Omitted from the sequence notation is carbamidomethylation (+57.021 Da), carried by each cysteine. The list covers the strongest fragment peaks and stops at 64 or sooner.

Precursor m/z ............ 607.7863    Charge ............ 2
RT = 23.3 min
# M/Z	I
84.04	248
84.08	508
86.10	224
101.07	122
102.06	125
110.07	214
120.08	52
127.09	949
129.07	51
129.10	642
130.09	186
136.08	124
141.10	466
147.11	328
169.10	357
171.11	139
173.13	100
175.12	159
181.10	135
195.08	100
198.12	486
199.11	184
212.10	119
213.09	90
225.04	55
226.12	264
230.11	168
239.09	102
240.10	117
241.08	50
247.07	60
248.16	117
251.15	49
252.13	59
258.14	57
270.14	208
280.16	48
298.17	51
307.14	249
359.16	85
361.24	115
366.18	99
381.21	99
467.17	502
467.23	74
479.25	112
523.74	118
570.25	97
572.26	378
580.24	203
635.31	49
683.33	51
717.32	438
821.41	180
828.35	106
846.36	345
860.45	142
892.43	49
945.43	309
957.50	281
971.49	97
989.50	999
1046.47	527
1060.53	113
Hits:
- APTVEHICCK [0.99]
Monoisotopic mass: 1213.5584 Da; Precursor error: -0.3 ppm; Intensity explained: 52%; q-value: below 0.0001
Peak assignments:
y1-H2O 129.10
y8 1046.47
imm K-NH3 84.08
y3 467.17
a2 141.10
y5 717.32
y9^2 572.26
b2 169.10
y6 846.36
y1 147.11
y7 945.43
y2 307.14
imm E-H2O 84.04
imm L/I 86.10
imm H 110.07
b3 270.14
y1-NH3 130.09
imm E 102.06
y8^2 523.74
y6-H2O 828.35
VEH internal 366.18
y5^2 359.16
TVEH internal 467.23
b3-H2O 252.13
PTV internal 298.17
b6 635.31
PTV-H2O internal 280.16

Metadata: Sample origin: Mytilus edulis. Sample details: material: digestive gland mitochondria; extract: phosphoprotein enrichment; treatment: normoxic control. The digest was prepared with trypsin. Run on Q Exactive.